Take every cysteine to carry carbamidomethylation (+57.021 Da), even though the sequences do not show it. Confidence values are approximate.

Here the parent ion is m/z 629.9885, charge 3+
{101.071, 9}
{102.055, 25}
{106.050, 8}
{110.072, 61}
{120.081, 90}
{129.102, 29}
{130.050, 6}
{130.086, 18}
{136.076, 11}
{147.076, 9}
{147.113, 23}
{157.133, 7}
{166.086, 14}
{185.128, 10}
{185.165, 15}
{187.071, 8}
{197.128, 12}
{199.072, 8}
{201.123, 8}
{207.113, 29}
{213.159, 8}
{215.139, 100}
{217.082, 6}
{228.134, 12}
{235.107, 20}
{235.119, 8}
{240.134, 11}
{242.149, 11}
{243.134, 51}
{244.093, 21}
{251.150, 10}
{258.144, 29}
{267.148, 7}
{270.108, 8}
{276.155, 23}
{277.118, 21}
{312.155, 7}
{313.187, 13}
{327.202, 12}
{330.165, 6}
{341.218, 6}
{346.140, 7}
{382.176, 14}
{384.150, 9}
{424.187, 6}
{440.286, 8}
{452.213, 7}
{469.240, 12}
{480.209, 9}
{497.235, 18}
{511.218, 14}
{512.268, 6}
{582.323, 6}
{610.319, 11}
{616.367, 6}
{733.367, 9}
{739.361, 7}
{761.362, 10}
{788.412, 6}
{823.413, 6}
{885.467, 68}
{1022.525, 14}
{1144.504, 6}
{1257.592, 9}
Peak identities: 147.113 -> y1 +K; 276.155 -> y2 +E; 616.367 -> y5 +NLI; 788.412 -> y7 +GD; 885.467 -> y8 +P; 1022.525 -> y9 +H; 823.413 -> y14²⁺; 243.134 -> b2 +IE; 330.165 -> b3 +S; 129.102 -> y1-H2O; 130.086 -> y1-NH3; 258.144 -> y2-H2O; 312.155 -> b3-H2O; 215.139 -> a2; 199.072 -> int. ES-H2O; 207.113 -> int. SF-CO; 217.082 -> int. ES; 228.134 -> int. NL; 235.107 -> int. SF; 235.119 -> int. HP; 251.150 -> int. LH; 270.108 -> int. PGD; 277.118 -> int. FE; 341.218 -> int. NLI; 382.176 -> int. SFF; 384.150 -> int. PGDN; 424.187 -> int. FFE; 497.235 -> int. PGDNL; 511.218 -> int. ESFF; 610.319 -> int. PGDNLI; 102.055 -> Imm-E; 110.072 -> Imm-H; 120.081 -> Imm-F
Rank 1: IESFFELHPGDNLIEK
Assignment confidence: confident, 99%
Runners-up: nothing close
Theoretical neutral mass: 1886.9414 Da | Precursor mass error: +1.2 ppm | Matched intensity: 72% | Bonds covered: 8 of 15 | Measured neutral mass: 1886.944 Da | Specificity: one end was not made by the enzyme | Stretches of unproven order: I1-E2, F4-L7, G10-D11, N12-I14

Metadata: The sample was prepared from Synechococcus elongatus PCC 7942 = FACHB-805. The study examines how thylakoid membranes and photosynthetic complexes are formed in the cyanobacterium Synechococcus elongatus PCC 7942. Thylakoid biogenesis was modulated by light: cultures were grown 14 days under growth light or high light, then the high-light culture was moved to low light for 5 days. Thylakoid membrane proteomes were compared across these stages by label-free quantification. Isolated thylakoid membranes digested in-solution with trypsin (Rapigest, ammonium bicarbonate), C18 StageTip desalting; nanoLC-MS/MS on a Q Exactive in data-dependent top-10 mode; label-free quantification in Progenesis QI. Sample conditions: strain: PCC 7942; material: isolated thylakoid membranes; genotype: wild type; medium: BG11; treatment: growth light (40 µmol photons m-2 s-1); time: 14 days. Protease: trypsin. These spectra were measured on Q Exactive.